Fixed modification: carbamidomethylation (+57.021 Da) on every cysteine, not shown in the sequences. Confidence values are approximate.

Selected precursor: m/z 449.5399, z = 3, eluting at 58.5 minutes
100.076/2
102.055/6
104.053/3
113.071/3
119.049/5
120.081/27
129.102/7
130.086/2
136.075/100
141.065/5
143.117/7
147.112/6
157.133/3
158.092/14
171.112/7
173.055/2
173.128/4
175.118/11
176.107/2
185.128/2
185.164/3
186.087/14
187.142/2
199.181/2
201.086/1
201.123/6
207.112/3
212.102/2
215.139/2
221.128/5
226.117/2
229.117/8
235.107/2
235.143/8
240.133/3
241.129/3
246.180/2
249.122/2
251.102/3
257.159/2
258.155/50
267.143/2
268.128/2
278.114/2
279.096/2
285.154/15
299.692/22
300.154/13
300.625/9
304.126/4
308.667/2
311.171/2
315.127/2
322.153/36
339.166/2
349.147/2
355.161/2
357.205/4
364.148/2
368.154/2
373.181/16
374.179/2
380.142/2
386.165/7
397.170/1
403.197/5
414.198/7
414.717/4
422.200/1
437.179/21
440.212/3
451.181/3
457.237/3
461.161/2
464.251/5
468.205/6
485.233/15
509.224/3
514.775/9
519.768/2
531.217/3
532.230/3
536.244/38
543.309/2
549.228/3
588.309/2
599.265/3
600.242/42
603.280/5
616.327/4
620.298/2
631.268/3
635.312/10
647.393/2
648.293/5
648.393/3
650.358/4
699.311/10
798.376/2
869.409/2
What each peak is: y1 = 175.118 | y2 = 322.153 | y3 = 437.179 | y4 = 600.242 | y4^2 = 300.625 | y5 = 699.311 | b2 = 186.087 | b3 = 285.154 | b4 = 414.198 | b5 = 485.233 | b6 = 648.293 | y2-CH4SO = 258.155 | y3-CH4SO = 373.181 | y4-CH4SO = 536.244 | y5-CH4SO = 635.312 | y6-CH4SO = 798.376 | y7-CH4SO = 869.409 | b3-H2O = 267.143 | b3-NH3 = 268.128 | b4-NH3 = 397.170 | b5-NH3 = 468.205 | b6-NH3 = 631.268 | a2 = 158.092 | a3 = 257.159 | a5 = 457.237 | a6 = 620.298 | AV-CO internal = 143.117 | AV internal = 171.112 | EA internal = 201.086 | VE-CO internal = 201.123 | AY-CO internal = 207.112 | VE internal = 229.117 | AY internal = 235.107 | YD-CO internal = 251.102 | YD internal = 279.096 | AVE internal = 300.154 | EAY internal = 364.148 | immonium E = 102.055 | immonium M = 104.053 | immonium Y = 136.075
First choice: NAVEAYVYDM(ox)R [99%]
Chemical formula: C58H87N15O20S
Monoisotopic mass: 1345.5973 Da
Error: +0.5 ppm
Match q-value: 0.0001
Residues whose order the peaks leave open: N1-A2

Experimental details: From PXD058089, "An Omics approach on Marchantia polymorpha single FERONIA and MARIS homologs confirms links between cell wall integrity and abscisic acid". The sample under study is from Marchantia polymorpha. Experimental condition: run type: fraction series; material: thallus with rhizoids; pooled conditions: Tak-1, Tak-2, Mpfer-1, Mpmri-1; extract: strong cation exchange fractionation; fraction: SCX fraction 7. Peptides were generated by digestion with trypsin. Mass spectrometer: Q Exactive Plus. Fragmentation method: HCD.